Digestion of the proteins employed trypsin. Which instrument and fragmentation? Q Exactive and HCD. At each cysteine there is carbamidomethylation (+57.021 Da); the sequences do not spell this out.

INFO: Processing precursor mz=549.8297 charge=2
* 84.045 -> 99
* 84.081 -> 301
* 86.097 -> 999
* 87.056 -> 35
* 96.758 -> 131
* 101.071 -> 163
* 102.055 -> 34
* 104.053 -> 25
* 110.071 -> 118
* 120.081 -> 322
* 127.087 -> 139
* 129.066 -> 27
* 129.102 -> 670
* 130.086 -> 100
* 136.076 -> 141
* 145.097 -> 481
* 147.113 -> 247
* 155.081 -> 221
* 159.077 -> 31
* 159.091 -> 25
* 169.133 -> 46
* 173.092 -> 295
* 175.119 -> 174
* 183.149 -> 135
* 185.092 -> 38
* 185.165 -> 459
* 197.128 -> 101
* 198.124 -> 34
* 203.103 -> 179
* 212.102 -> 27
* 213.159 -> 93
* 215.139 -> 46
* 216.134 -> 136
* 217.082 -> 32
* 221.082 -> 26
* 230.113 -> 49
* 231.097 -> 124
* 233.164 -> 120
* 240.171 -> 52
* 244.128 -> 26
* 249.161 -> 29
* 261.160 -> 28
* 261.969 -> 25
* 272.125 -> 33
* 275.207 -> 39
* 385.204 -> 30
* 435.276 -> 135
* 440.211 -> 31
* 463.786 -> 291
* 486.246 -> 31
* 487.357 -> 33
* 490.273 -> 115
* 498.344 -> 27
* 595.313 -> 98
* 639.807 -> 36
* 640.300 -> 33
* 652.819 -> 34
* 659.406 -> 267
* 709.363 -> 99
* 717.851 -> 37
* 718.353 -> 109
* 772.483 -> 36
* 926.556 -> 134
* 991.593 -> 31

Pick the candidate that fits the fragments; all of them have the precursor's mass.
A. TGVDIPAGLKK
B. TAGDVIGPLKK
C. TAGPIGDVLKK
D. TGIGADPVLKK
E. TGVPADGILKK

Candidate C: TAGPIGDVLKK. The b and y ion matches total 4 for A, 7 for B, 10 for C, 4 for D and 3 for E.

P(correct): 99%
Peak identities: y1 147.113 | y2 275.207 | y4 487.357 | y6 659.406 | y7 772.483 | y8^2 435.276 | y9 926.556 | y9^2 463.786 | b2 173.092 | b3 230.113 | y1-H2O 129.102 | y1-NH3 130.086 | b2-H2O 155.081 | b3-H2O 212.102 | a2 145.097 | int(AG-CO) 101.071 | int(AG) 129.066 | int(VL-CO) 185.165 | int(VL) 213.159 | int(GDV) 272.125 | int(IGDV) 385.204 | imm K-NH3 84.081 | imm L/I 86.097